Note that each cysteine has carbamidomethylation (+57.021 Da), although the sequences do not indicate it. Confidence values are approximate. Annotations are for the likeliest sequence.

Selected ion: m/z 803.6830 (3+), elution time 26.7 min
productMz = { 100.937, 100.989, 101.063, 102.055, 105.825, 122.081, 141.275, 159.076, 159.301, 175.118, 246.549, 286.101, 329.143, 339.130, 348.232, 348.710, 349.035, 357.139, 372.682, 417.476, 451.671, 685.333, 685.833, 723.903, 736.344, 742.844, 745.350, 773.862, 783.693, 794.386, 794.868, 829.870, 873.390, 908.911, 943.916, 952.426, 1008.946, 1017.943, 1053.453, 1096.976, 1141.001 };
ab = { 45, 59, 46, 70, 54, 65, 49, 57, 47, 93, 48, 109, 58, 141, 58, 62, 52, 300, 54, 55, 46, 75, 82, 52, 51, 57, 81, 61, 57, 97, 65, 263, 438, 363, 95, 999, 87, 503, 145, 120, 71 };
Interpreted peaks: 102.055 = a1, 159.076 = int SA, 175.118 = y1, 286.101 = b3-H2O, 357.139 = b4-H2O, 372.682 = y7^2, 685.333 = y13^2, 685.833 = y13^2 13C, 742.844 = y14^2, 829.870 = y16^2, 873.390 = y17^2, 908.911 = y18^2, 943.916 = y19-NH3^2, 952.426 = y19^2, 1008.946 = y20-H2O^2, 1017.943 = y20^2, 1053.453 = b22^2, 1096.976 = y22^2
Leading candidate: ESSAMSASSSDRPGSNNPQAGSER
How sure: 90%
Close rivals: none in contention
Calculated mass: 2408.0259 Da; Mass error: +0.5 ppm; Intensity explained: 73%; Bond coverage: 11 of 23; Observed mass: 2408.027 Da

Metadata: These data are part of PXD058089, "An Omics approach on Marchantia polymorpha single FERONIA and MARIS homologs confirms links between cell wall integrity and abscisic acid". Organism of origin: Marchantia polymorpha. Conditions of this sample: run type: fraction series; material: thallus with rhizoids; pooled conditions: Tak-1, Tak-2, Mpfer-1, Mpmri-1; extract: strong cation exchange fractionation; fraction: SCX fraction 6. Proteolytic enzyme: trypsin. Fragmentation was carried out by HCD, with Q Exactive Plus as the instrument.